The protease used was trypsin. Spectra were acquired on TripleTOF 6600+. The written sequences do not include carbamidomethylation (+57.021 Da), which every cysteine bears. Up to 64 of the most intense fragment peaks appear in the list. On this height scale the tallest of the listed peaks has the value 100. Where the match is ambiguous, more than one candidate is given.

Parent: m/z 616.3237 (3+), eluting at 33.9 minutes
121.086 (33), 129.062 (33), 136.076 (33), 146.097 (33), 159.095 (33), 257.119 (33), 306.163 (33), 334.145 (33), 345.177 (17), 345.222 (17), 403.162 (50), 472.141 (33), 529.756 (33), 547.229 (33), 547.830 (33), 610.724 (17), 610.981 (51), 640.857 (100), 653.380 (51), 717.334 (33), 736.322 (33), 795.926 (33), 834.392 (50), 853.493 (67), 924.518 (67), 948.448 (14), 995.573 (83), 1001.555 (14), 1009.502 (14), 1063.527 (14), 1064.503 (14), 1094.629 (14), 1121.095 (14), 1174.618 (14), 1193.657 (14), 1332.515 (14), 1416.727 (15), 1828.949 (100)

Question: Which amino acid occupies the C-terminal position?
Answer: Arginine [R].

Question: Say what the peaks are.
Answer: 640.857 -> y11++, 995.573 -> y9+, 853.493 -> y7+, 924.518 -> y8+, 653.380 -> y5+, 403.162 -> b3-NH3+, 834.392 -> b6-H2O+, 136.076 -> Imm-Y, 547.830 -> y10++, 736.322 -> b5-NH3+, 795.926 -> y13++, 1064.503 -> b9-NH3+, 1094.629 -> y10+

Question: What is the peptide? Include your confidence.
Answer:
1. QQYFWVAASLHDIIR [confident, 99%]

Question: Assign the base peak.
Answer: mz=640.857; ion=y11++; description=the last 11 residues (WVAASLHDIIR), charge 2+

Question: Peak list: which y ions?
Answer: y5, y7, y8, y9, y10, y11 and y13.

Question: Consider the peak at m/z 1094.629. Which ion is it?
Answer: m/z 1094.629 corresponds to y10+, i.e. the last 10 residues (VAASLHDIIR), charge 1+.